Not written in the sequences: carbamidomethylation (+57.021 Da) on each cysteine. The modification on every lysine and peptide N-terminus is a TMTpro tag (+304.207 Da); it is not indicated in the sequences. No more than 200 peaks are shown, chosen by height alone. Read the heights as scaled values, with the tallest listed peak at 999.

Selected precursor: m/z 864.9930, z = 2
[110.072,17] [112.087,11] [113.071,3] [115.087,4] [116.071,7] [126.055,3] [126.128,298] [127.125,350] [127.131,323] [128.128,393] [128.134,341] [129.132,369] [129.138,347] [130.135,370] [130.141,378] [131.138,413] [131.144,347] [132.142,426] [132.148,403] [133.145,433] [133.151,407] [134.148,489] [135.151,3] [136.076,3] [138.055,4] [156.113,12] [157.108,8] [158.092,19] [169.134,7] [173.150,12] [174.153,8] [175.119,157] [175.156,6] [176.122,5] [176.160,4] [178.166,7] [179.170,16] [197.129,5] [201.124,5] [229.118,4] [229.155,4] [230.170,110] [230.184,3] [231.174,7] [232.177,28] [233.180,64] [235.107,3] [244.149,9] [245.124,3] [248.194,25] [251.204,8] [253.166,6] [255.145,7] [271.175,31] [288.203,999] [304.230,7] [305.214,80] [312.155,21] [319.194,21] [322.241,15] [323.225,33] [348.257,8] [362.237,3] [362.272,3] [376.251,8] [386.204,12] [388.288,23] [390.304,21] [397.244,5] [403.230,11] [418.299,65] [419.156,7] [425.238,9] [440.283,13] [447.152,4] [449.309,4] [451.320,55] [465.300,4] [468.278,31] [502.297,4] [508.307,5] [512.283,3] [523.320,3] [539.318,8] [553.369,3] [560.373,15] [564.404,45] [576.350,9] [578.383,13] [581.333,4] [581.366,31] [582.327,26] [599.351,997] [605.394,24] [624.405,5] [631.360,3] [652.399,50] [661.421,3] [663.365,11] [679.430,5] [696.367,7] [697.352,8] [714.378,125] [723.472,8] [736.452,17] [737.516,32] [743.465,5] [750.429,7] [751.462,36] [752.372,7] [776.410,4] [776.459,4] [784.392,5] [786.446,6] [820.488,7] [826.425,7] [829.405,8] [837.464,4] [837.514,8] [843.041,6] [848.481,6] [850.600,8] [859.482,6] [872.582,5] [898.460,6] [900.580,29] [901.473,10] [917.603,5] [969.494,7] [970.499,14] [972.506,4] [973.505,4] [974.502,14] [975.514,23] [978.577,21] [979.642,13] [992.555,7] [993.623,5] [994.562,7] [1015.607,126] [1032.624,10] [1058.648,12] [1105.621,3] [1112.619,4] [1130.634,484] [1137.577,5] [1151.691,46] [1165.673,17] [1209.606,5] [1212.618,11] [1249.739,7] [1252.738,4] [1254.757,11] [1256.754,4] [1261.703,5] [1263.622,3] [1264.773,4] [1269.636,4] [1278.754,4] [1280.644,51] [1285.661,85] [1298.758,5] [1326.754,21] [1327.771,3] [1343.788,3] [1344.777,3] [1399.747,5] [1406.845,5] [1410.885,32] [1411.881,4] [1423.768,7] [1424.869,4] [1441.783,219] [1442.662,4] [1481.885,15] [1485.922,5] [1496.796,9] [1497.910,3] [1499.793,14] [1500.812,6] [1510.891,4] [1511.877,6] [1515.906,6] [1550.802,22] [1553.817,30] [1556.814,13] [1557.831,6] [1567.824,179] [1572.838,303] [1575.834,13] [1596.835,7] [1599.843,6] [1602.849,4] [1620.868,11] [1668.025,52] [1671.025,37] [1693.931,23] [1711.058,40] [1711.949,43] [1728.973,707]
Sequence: YKDDPVDLR (0.99)
PTMs: only the fixed ones | Elemental formula: C65[13C]14H127N15[15N]4O23 | Calculated mass: 1727.9703 Da | Matched intensity: 81% | Bond coverage: 8 of 8 | Protein match: Thyroid hormone receptor-associated protein 3 isoform X1 (THRAP3, A0A9F2R3H0) | Position in protein: 717-725 | Precursor neutral mass: 1727.971 Da
Fragment assignments:
175.119: y1
288.203: y2
403.230: y3
502.297: y4
599.351: y5
714.378: y6
829.405: y7
1261.703: y8
631.360: y8^2
468.278: b1
900.580: b2
1015.607: b3
1130.634: b4
1326.754: b6
1441.783: b7
157.108: y1-H2O
158.092: y1-NH3
271.175: y2-NH3
386.204: y3-NH3
582.327: y5-NH3
696.367: y6-H2O
697.352: y6-NH3
1112.619: b4-H2O
1423.768: b7-H2O
440.283: a1
872.582: a2
1298.758: a6
1728.973: p
169.134: internal PV-CO
197.129: internal PV
201.124: internal DL-CO
229.118: internal DL
312.155: internal DPV
425.238: internal PVDL
663.365: internal KDD
112.087: R-NH3 immonium
136.076: Y immonium
305.214: cleaved tag
126.128: reporter
127.125: reporter
127.131: reporter
128.128: reporter
128.134: reporter
129.132: reporter
129.138: reporter
130.135: reporter
130.141: reporter
131.138: reporter
131.144: reporter
132.142: reporter
132.148: reporter
133.145: reporter
133.151: reporter
134.148: reporter
135.151: reporter
176.122: y1 isotope

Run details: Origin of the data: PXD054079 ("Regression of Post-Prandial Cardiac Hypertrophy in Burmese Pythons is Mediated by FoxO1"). Derived from Python bivittatus. Sample conditions: material: heart ventricle tissue; mixed: pooled feeding timepoints (TMT multiplex). Digestion enzyme: trypsin. The experiment used Q Exactive HF-X as its mass spectrometer. Fragment m/z values are singly charged equivalents where a charge could be assigned, and as recorded otherwise.